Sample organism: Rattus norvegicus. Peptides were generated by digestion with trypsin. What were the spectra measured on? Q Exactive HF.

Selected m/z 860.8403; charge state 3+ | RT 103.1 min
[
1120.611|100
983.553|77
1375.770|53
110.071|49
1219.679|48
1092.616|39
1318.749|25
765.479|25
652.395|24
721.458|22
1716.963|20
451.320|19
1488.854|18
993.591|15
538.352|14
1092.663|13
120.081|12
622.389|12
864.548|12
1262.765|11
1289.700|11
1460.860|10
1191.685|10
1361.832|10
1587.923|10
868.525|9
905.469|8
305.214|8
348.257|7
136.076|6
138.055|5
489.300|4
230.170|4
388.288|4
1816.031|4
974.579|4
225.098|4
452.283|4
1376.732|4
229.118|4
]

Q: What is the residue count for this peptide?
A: Number of residues: 18.

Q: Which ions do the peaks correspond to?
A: y1 +K[+304.2071] (451.320), y2 +S (538.352), y3 +N (652.395), y4 +I (765.479), y5 +V (864.548), y6 +E (993.591), y7 +V (1092.663), y9 +GI (1262.765), y10 +V (1361.832), b1 +[+304.2071]-F (452.283), b3 +GL (622.389), b4 +V (721.458), b5 +F (868.525), b6 +D (983.553), b7 +H (1120.611), b8 +V (1219.679), b9 +V (1318.749), b10 +G (1375.770), b11 +I (1488.854), b12 +V (1587.923), b13 +E (1716.963), b14 +V (1816.031), a7 (1092.616), a8 (1191.685), a11 (1460.860), VE internal (229.118), imm(H) (110.071), imm(F) (120.081), intact tag (305.214)

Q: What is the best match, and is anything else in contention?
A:
  [+304.2071]-FGLVFDHVVGIVEVINSK[+304.2071]: 0.99

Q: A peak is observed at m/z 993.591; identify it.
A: The ion at m/z 993.591 is y6, corresponding to the last 6 residues (EVINSK), charge 1+.

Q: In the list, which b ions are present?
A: b1, b3, b4, b5, b6, b7, b8, b9, b10, b11, b12, b13 and b14.